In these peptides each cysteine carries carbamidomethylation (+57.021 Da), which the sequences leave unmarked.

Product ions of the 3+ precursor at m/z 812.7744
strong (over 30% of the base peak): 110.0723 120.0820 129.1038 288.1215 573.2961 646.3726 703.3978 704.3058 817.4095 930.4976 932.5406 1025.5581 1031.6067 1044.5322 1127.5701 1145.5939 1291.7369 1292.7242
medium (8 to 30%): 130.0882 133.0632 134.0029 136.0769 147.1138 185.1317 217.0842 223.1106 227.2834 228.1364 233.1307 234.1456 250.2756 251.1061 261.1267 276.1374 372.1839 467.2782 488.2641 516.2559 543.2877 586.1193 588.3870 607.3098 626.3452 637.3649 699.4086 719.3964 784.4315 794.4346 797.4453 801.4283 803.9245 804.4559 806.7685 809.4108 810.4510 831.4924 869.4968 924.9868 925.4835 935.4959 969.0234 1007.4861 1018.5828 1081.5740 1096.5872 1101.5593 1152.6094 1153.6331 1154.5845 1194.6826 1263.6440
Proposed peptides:
1. (-17.03)-QGPLHGMLINTPYVTKDLLQSK | 0.99
Formula: C110H178N28O32S; Mass error: +5.4 ppm; Bonds covered: 14 of 21; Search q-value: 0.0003; Species: Homo sapiens; Neutral mass: 2435.301 Da; Residues the ladder does not order: Q1-H5, G6-M7, L18-Q20
Interpreted peaks: {"110.0723": "imm. H", "129.1038": "y1-18", "130.0882": "y1-17", "136.0769": "imm. Y", "147.1138": "y1", "228.1364": "internal IN", "233.1307": "internal PY-28", "234.1456": "y2", "261.1267": "internal PY", "488.2641": "a5", "516.2559": "b5", "573.2961": "b11(2+)", "637.3649": "y11-18(2+)", "646.3726": "y11(2+)", "703.3978": "y6", "704.3058": "b7", "806.7685": "precursor-18(3+)", "810.4510": "y14(2+)", "817.4095": "b8", "831.4924": "y7", "924.9868": "b17(2+)", "925.4835": "b17(2+) 13C", "930.4976": "b9", "932.5406": "y8", "1031.6067": "y9", "1044.5322": "b10", "1127.5701": "b11-18", "1145.5939": "b11", "1194.6826": "y10", "1291.7369": "y11"}

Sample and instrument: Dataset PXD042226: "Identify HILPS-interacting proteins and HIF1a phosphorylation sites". Species: Homo sapiens. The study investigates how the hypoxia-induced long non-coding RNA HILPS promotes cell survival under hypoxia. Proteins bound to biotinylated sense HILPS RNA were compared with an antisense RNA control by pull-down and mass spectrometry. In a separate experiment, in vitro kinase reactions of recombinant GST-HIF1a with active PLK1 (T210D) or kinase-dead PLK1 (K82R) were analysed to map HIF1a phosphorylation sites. The sample: material: RNA pull-down eluate; treatment: bait: biotinylated antisense HILPS RNA (control). Digest: trypsin. Recorded with HCD fragmentation (instrument: Q Exactive).